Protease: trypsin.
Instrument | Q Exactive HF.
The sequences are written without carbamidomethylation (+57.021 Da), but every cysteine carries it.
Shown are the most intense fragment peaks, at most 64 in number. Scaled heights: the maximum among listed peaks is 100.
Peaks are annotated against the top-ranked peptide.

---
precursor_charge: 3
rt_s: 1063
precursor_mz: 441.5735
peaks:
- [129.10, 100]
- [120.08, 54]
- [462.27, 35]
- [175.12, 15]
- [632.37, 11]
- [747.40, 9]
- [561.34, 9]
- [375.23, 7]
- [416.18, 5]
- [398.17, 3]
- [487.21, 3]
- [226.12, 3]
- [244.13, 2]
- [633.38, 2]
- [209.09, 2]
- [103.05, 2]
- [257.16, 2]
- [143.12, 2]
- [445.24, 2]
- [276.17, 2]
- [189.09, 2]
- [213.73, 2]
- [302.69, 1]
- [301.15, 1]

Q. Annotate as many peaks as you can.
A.
120.08  immonium F
175.12  y1+
189.09  ST internal
244.13  DK internal
257.16  y2-NH3+
276.17  b2+
301.15  KGD internal
375.23  y3+
416.18  GDKD internal
445.24  y4-NH3+
462.27  y4+
561.34  y5+
632.37  y6+
747.40  y7+

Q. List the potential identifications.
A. FKGDKDAVSTVR - 98%

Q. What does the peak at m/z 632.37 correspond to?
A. m/z 632.37 = y6+; the last 6 residues (AVSTVR), charge 1+.

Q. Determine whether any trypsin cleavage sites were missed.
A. 2, located after K2 and K5.

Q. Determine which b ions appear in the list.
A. b2.

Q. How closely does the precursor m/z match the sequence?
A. The calculated m/z is 441.5736, so the error is -0.3 ppm.